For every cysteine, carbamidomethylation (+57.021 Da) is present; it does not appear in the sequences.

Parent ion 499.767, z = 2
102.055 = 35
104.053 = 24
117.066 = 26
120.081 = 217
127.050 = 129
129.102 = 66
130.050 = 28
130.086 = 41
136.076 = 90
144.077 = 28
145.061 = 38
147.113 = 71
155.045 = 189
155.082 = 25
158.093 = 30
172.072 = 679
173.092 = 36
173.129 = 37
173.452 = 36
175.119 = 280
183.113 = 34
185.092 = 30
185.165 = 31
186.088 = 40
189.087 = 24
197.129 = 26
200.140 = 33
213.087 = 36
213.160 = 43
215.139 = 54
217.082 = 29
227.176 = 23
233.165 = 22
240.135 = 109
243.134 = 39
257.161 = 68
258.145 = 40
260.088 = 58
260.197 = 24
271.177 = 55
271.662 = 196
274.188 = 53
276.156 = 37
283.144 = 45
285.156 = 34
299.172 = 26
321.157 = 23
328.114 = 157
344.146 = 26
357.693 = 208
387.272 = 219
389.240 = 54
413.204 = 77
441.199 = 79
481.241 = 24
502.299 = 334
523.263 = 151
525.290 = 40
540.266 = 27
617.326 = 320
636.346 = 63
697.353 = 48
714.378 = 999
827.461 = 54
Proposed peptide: GNLPDDIVR
How sure: 0.99
Mods: none
Elemental formula: C42H71N13O15
Calculated monoisotopic mass: 997.5193 Da
Backbone bonds with an ion: 7 of 8
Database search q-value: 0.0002
Organism: Fusobacterium nucleatum
Observed mass: 997.519 Da
Fragment assignments:
175.119	y1
274.188	y2
387.272	y3
502.299	y4
617.326	y5
714.378	y6
357.693	y6 2+
827.461	y7
172.072	b2
285.156	b3
158.093	y1-NH3
697.353	y6-NH3
155.045	b2-NH3
144.077	a2
257.161	a3
185.092	int(PD-CO)
185.165	int(IV-CO)
213.087	int(PD)
213.160	int(IV)
328.114	int(PDD)
344.146	int(DDI)
441.199	int(LPDD)
540.266	int(PDDIV)

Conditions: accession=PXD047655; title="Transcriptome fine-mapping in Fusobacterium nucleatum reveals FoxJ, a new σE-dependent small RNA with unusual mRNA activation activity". The sample is from Fusobacterium nucleatum subsp. nucleatum ATCC 23726. Conditions of this sample: strain: ATCC 23726; material: cells; genome: NZ_CP028109.1. Protease: trypsin. Spectra were acquired by HCD fragmentation; the instrument was Orbitrap Fusion.